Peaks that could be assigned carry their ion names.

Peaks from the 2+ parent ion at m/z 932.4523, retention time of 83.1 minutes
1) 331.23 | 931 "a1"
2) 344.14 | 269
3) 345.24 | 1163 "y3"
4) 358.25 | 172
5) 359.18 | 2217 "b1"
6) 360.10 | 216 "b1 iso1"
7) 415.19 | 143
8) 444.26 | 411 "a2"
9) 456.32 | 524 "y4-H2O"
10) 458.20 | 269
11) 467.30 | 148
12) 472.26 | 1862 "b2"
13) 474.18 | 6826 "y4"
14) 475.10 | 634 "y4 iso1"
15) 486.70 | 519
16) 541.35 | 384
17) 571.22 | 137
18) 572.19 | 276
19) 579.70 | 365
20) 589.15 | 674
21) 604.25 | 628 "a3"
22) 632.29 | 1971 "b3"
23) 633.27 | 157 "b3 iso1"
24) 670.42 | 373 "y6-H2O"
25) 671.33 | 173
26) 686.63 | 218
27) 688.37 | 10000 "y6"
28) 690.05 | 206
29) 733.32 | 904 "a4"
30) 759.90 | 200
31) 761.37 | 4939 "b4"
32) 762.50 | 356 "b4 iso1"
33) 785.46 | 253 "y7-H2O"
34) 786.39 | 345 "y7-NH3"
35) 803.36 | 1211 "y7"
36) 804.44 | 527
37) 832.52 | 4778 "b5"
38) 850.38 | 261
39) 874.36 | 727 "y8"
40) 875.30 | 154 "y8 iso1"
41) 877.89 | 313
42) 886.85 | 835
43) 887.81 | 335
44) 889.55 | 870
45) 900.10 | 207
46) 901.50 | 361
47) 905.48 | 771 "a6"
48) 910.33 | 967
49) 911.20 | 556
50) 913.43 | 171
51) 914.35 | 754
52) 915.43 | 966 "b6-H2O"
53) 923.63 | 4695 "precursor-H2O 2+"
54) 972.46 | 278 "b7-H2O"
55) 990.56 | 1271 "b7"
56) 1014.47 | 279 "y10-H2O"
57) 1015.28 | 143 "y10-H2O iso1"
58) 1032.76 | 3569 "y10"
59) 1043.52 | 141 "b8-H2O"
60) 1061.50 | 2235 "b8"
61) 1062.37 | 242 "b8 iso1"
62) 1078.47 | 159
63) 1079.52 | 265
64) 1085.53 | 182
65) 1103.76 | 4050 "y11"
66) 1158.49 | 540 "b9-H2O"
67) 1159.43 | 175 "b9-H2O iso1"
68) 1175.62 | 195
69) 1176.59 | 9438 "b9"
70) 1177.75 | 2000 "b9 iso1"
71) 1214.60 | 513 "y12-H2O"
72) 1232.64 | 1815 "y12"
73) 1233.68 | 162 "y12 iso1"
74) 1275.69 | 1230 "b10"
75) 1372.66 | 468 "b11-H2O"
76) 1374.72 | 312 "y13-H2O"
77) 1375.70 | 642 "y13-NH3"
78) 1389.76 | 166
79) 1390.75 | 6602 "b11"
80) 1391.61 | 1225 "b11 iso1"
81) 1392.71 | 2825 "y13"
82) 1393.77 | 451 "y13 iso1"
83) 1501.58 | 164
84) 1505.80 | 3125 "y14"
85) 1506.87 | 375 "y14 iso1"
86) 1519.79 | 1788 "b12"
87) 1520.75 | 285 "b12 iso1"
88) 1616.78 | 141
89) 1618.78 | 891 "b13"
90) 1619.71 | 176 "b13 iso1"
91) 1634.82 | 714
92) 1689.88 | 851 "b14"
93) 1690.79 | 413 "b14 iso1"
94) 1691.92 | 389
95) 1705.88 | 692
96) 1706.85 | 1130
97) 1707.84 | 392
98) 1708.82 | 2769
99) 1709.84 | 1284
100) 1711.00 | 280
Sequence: [TMT6plex]-ELC[Carbamidomethyl]EATGADVDEVAR
ID confidence: confident
Molecular formula: C73[13C]4H127N20[15N]O30S | Precursor mass error: +0.9 ppm | Matched intensity: 83% | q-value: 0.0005 | Peptide ends: one end was not made by the enzyme | Residues the ladder does not order: T6-G7

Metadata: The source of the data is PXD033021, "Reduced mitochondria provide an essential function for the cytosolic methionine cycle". The sample is from Paratrimastix pyriformis. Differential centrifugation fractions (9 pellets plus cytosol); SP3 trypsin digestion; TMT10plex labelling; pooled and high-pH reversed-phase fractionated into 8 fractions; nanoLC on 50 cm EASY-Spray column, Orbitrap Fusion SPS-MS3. Enzymatic digestion was performed using trypsin. Spectra were recorded on Orbitrap Fusion using CID fragmentation. Expect fragment mass errors of up to 0.5 m/z.